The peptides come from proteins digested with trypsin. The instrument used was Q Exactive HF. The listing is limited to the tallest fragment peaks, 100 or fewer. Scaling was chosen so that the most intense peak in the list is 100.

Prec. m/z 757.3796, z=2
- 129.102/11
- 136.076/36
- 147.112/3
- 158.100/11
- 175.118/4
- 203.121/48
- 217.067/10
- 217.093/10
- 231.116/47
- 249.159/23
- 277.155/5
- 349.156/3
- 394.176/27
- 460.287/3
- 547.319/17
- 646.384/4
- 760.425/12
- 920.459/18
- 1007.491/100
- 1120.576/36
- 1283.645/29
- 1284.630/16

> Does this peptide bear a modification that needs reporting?
Yes. Modification entry: carbamidomethylation on C6.

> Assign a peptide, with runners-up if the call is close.
MVYISC[+57.0215]NVSTLAR
Est. probability: 0.99

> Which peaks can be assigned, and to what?
175.118 = y(1) | 460.287 = y(4) | 547.319 = y(5) | 646.384 = y(6) | 760.425 = y(7) | 920.459 = y(8) | 1007.491 = y(9) | 1120.576 = y(10) | 1283.645 = y(11) | 231.116 = b(2) | 394.176 = b(3) | 203.121 = a(2) | 249.159 = internal YI-CO | 277.155 = internal YI | 136.076 = imm Y

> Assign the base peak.
The signal at m/z 1007.491 is annotated y(9): the last 9 residues (SCNVSTLAR), charge 1+.

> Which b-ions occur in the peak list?
b2 and b3.